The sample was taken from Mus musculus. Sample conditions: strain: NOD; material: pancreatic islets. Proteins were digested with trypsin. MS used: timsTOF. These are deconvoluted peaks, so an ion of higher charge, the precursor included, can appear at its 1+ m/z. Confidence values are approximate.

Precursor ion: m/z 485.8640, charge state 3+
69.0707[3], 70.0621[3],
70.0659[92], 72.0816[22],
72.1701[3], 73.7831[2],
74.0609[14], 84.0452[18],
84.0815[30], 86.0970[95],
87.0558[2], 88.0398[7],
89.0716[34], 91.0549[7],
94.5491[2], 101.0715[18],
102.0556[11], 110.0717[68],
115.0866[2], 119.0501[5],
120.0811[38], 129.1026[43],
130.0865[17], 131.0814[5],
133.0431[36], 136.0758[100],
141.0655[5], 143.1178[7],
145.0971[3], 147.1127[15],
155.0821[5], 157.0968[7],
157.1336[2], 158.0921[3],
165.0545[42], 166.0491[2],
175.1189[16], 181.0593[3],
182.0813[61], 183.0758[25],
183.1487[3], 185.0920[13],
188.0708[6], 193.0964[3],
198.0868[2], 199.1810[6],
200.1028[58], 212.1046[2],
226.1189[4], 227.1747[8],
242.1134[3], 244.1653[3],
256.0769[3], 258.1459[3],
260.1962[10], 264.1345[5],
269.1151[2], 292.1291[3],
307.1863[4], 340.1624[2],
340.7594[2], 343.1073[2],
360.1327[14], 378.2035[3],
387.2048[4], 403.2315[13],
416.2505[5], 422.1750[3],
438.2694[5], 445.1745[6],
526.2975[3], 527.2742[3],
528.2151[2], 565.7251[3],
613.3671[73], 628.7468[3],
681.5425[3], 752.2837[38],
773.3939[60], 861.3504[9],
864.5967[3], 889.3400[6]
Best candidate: DRDYSDHPSGGSY (uncertain)
Labelled peaks:
- y1, 182.0813
- y2, 269.1151
- b6, 752.2837
- b7, 889.3400
- b7++, 445.1745
- b10++, 565.7251
- b9-H2O++, 528.2151
- b12-H2O++, 628.7468
- a1, 88.0398
- a7, 861.3504
- int PSG, 242.1134
- imm P, 70.0659
- imm H, 110.0717
- imm Y, 136.0758